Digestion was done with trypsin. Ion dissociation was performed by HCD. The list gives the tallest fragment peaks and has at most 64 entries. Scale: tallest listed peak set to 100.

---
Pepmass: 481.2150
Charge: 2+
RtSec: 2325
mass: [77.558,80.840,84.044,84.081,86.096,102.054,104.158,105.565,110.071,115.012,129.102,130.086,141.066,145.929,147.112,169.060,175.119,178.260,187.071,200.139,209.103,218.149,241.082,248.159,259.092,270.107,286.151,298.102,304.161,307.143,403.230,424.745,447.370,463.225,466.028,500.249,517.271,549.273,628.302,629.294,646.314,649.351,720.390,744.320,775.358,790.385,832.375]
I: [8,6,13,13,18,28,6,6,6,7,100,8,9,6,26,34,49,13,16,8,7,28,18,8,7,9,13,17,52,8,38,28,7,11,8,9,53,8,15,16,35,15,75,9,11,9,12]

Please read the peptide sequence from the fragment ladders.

Charge 2+ and m/z 481.2150 put the neutral mass of the precursor at 960.415 Da.

From a start of water plus a proton (19.018), the y ions read from the C-terminal end:
y1 175.119: +156.101 = R
y2 304.161: +129.042 = E
y3 403.230: +99.069 = V
y4 517.271: +114.041 = N
y5 646.314: +129.043 = E
y6 775.358: +129.044 = E
y7 832.375: +57.017 = G
Whole peptide (MH+) minus the last y ion: 129.05 = E

Matched peptide: EGEENVER. Calculated mass: 960.415 Da.

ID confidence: 99%
Fragment matches: {"Imm-E-H2O": 84.044, "a1+": 102.054, "b2-H2O+": 169.060, "y1+": 175.119, "b2+": 187.071, "EE-H2O internal": 241.082, "EE internal": 259.092, "y2-H2O+": 286.151, "b3-H2O+": 298.102, "y2+": 304.161, "y3+": 403.230, "y4-NH3+": 500.249, "y4+": 517.271, "y5-H2O+": 628.302, "y5-NH3+": 629.294, "y5+": 646.314, "y6+": 775.358, "y7+": 832.375}